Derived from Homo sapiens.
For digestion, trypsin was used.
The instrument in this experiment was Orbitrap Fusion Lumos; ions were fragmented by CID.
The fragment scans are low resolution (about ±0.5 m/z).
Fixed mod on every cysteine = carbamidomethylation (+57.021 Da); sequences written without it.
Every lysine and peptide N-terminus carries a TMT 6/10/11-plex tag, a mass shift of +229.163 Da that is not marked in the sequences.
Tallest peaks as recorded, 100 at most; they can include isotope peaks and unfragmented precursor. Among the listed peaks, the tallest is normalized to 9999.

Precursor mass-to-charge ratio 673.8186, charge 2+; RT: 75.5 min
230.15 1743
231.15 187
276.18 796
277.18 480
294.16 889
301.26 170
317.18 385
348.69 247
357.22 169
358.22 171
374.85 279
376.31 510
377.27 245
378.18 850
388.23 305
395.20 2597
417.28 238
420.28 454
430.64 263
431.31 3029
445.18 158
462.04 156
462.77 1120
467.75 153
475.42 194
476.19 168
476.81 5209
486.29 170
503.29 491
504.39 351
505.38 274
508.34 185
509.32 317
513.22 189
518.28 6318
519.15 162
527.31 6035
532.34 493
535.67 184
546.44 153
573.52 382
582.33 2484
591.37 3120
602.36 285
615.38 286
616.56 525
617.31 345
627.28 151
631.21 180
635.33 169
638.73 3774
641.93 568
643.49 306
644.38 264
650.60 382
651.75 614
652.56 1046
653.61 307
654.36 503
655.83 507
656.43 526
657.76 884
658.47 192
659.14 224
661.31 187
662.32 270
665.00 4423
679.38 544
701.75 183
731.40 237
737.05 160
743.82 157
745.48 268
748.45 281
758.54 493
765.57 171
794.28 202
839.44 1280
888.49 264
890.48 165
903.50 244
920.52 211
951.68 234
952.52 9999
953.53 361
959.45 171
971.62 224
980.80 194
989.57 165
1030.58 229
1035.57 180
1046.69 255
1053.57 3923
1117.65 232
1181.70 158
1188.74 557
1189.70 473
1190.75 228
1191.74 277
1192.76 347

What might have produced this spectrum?
SAGSM[Oxidation]CITQF (very strong, 99%)

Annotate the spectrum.
276.18: y2-H2O+
294.16: y2+
317.18: b1+
378.18: y3-NH3+
388.23: b2+
395.20: y3+
417.28: a3+
508.34: y4+
532.34: b4+
665.00: precursor-H2O++
679.38: b5+
839.44: b6+
952.52: b7+
953.53: b7+ iso1
1030.58: y9+
1053.57: b8+

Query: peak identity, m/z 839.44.
The peak at m/z 839.44 belongs to b6+, i.e. the first 6 residues (SAGSMC), charge 1+.

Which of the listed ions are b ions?
b1, b2, b4, b5, b6, b7 and b8.

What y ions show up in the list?
y2, y3, y4 and y9.